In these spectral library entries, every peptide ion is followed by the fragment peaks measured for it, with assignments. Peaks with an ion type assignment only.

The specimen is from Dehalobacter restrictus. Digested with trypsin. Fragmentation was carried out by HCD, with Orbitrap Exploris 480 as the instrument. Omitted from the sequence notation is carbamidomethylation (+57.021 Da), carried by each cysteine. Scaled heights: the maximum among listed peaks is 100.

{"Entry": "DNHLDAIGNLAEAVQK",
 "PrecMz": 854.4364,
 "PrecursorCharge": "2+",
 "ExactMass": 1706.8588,
 "mz": [367.136, 929.505, 1228.654, 666.284, 110.071, 595.247, 258.145, 480.220, 779.367, 349.125, 1113.630, 445.277, 275.172, 1341.737, 1042.589, 950.431, 257.161, 1063.516, 374.240, 574.319, 645.357, 1334.634, 739.901, 129.102, 532.261, 350.108, 147.113, 845.923, 649.258, 1263.599, 1134.554, 751.375, 452.224, 251.151, 567.781, 201.087, 463.194, 578.220, 339.141, 228.135, 130.086, 1433.702, 632.302, 872.483, 366.177, 475.719, 758.440, 836.382, 762.343, 223.156, 252.110, 1211.632, 272.124],
 "intensity": [100, 52, 51, 50, 44, 37, 30, 30, 30, 28, 28, 27, 26, 24, 21, 21, 20, 17, 17, 16, 15, 15, 15, 15, 14, 13, 13, 12, 10, 10, 10, 9, 9, 9, 9, 9, 8, 8, 8, 8, 8, 7, 7, 7, 7, 7, 7, 6, 6, 5, 5, 4, 4],
 "label": ["b3", "y9", "y12", "b6", "Imm-H", "b5", "y2-NH3", "b4", "b7", "b3-H2O", "y11", "y4", "y2", "y13", "y10", "b9", "y2-H2O", "b10", "y3", "y5", "y6", "b13", "y14²⁺", "y1-H2O", "b10²⁺", "b3-NH3", "y1", "precursor-NH3²⁺", "b6-NH3", "b12", "b11", "a7", "a4", "internal HL", "b11²⁺", "internal AE", "b4-NH3", "b5-NH3", "a3", "internal NL", "y1-NH3", "b14", "b12²⁺", "y8", "internal HLD", "b9²⁺", "y7", "b8", "b7-NH3", "internal HL-CO", "internal NH", "y12-NH3", "internal AEA"]}
Posterior probability: 0.99

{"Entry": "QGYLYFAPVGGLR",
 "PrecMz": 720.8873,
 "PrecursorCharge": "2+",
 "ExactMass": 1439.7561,
 "mz": [816.472, 979.535, 598.366, 669.404, 349.151, 136.076, 1092.619, 120.081, 228.134, 186.087, 445.207, 175.119, 332.124, 143.118, 711.880, 168.077, 1255.684, 331.141, 444.224, 171.113, 581.342],
 "intensity": [100, 99, 70, 62, 59, 53, 49, 31, 25, 24, 24, 20, 19, 18, 18, 15, 13, 12, 11, 9, 9],
 "label": ["y8", "y9", "y6", "y7", "b3", "Imm-Y", "y10", "Imm-F", "internal GGL", "b2", "b4-NH3", "y1", "b3-NH3", "internal GL-CO", "precursor-H2O²⁺", "b2-H2O", "y11", "b3-H2O", "b4-H2O", "internal GL", "y6-NH3"]}
Posterior probability: 0.99

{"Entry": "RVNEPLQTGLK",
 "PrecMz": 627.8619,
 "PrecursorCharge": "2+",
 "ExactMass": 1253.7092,
 "mz": [995.526, 147.113, 709.399, 129.102, 499.262, 837.458, 1080.615, 619.350, 130.086, 1108.609, 418.266, 317.218, 260.197, 618.857, 460.751, 756.461, 938.505, 809.462, 910.510, 489.261, 298.661, 681.404, 967.531, 596.314, 471.267, 978.502, 355.204, 419.232, 546.327, 469.757, 529.297, 339.203, 482.235, 1091.583, 370.221, 112.087, 999.540, 692.373, 920.497, 242.186, 498.268],
 "intensity": [100, 97, 82, 73, 72, 62, 60, 58, 55, 53, 52, 44, 28, 27, 26, 26, 23, 22, 22, 22, 22, 21, 17, 16, 12, 12, 11, 10, 10, 8, 8, 8, 7, 7, 6, 6, 6, 6, 5, 5, 5],
 "label": ["b9", "y1", "b6", "y1-H2O", "b4", "b7", "a10", "precursor-NH3²⁺", "y1-NH3", "b10", "y4", "y3", "y2", "precursor-H2O²⁺", "b8-H2O²⁺", "y7", "b8", "a7", "a8", "b9-H2O²⁺", "b5²⁺", "a6", "a9", "b5", "a4", "b9-NH3", "b6²⁺", "b7²⁺", "y5", "b8²⁺", "y5-NH3", "internal PLQ", "b4-NH3", "b10-NH3", "b3", "Imm-R-NH3", "y9", "b6-NH3", "b8-H2O", "y2-H2O", "b9²⁺"]}
Posterior probability: 0.99

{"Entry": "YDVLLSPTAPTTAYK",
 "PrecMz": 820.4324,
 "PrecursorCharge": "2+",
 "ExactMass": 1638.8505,
 "mz": [949.498, 1036.531, 378.166, 680.364, 279.098, 129.102, 1149.623, 136.076, 147.113, 751.399, 491.251, 328.187, 130.086, 251.103, 463.256, 1262.704, 350.170],
 "intensity": [100, 92, 80, 68, 68, 53, 34, 32, 31, 22, 20, 19, 17, 13, 13, 12, 11],
 "label": ["y9", "y10", "b3", "y6", "b2", "y1-H2O", "y11", "Imm-Y", "y1", "y7", "b4", "internal DVL", "y1-NH3", "a2", "a4", "y12", "a3"]}
Posterior probability: 0.99